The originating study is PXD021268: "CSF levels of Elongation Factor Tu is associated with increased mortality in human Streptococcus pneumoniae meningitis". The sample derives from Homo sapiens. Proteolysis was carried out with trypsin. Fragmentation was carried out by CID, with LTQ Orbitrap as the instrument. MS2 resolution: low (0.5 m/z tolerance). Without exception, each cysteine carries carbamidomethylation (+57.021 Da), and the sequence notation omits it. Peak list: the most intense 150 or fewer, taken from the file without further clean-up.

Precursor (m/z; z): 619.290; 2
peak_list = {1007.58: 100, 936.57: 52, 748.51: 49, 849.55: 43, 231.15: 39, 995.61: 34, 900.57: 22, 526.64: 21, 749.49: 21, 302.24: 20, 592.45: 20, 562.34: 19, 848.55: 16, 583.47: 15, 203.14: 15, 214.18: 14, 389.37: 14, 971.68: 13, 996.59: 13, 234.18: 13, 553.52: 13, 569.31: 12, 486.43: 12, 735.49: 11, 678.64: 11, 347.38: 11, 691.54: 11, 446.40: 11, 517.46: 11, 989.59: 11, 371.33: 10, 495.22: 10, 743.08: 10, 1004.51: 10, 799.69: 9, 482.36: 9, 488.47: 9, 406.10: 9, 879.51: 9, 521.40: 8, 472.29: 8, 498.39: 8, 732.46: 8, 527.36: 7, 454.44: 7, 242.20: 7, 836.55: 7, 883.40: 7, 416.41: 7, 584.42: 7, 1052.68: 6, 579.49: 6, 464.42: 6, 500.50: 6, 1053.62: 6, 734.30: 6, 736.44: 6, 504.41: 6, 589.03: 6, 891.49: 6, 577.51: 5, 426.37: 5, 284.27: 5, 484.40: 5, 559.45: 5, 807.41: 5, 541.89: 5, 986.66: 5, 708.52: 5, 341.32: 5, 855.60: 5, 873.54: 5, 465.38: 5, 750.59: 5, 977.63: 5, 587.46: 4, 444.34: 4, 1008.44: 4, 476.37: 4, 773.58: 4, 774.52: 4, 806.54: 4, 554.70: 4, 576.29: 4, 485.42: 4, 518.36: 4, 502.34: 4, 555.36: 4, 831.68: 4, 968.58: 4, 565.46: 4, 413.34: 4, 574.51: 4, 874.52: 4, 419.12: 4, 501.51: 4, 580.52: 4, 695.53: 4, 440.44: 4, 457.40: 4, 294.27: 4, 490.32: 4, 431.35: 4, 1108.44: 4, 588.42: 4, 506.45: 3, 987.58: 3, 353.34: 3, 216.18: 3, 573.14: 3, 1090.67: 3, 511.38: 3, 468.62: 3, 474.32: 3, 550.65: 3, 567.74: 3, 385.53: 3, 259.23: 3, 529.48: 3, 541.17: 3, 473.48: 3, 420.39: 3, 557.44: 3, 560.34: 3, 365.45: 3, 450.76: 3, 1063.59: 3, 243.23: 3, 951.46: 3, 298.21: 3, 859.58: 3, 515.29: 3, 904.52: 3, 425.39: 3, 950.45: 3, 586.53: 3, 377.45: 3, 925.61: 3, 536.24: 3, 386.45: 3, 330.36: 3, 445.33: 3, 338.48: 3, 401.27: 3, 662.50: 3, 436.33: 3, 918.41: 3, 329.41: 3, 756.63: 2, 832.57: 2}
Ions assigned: 203.14 [a2]; 216.18 [y2-H2O]; 231.15 [b2]; 234.18 [y2]; 284.27 [b3-H2O]; 302.24 [b3]; 347.38 [y3]; 371.33 [b4-H2O]; 389.37 [b4]; 446.40 [y4]; 472.29 [b5-H2O]; 473.48 [b5-H2O M+1]; 490.32 [b5]; 559.45 [y5-H2O]; 577.51 [y5]; 691.54 [y6]; 748.51 [y7]; 749.49 [y7 M+1]; 849.55 [y8]; 891.49 [b9]; 936.57 [y9]; 989.59 [y10-H2O]; 1004.51 [b10]; 1007.58 [y10]; 1008.44 [y10 M+1]
Interpretation: TEASTGNMVISK (confidence 99%)
Modifications: none
Formula: C50H88N14O20S
Monoisotopic mass: 1236.6020 Da
Matched intensity: 39%
Bond coverage: 9 of 11
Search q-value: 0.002
From protein: Olfactomedin-4 (OLFM4, Q6UX06)
Position in protein: 398-409
Species: Homo sapiens
Termini: one end was not made by the enzyme